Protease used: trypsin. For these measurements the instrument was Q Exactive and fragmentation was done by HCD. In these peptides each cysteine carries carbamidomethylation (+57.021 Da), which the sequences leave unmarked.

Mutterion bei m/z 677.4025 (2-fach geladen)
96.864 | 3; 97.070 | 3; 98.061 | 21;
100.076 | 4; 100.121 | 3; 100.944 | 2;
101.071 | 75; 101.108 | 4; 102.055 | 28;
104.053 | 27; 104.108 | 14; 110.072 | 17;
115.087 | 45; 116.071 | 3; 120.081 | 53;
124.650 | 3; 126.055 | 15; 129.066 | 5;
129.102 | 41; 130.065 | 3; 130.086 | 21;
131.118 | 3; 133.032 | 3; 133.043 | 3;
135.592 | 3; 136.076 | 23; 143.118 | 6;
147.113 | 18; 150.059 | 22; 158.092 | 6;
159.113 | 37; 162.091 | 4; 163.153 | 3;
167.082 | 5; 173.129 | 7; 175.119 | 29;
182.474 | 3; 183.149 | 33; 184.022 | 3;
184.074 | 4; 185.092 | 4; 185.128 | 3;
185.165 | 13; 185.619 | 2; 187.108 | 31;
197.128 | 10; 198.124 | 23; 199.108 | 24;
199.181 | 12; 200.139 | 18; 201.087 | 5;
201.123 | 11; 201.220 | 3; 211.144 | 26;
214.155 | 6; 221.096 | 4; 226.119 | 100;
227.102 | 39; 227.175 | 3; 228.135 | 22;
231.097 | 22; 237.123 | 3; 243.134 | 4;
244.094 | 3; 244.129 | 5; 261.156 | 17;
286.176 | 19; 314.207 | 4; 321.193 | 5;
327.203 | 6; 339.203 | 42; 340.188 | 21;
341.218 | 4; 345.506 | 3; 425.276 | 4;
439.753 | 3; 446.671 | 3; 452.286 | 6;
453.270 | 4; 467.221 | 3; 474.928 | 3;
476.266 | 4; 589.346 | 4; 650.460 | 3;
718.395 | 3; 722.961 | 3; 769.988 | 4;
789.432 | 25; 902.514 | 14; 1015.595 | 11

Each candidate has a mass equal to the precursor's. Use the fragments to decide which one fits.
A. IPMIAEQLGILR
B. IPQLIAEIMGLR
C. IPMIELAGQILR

B (IPQLIAEIMGLR). Matched fragment ions of the b and y series: 2 for A, 10 for B and 2 for C.

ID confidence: high
Fragment annotation:
175.119	y1
476.266	y4
589.346	y5
718.395	y6
789.432	y7
902.514	y8
1015.595	y9
211.144	b2
339.203	b3
452.286	b4
158.092	y1-NH3
321.193	b3-H2O
183.149	a2
101.071	immonium Q
102.055	immonium E
104.053	immonium M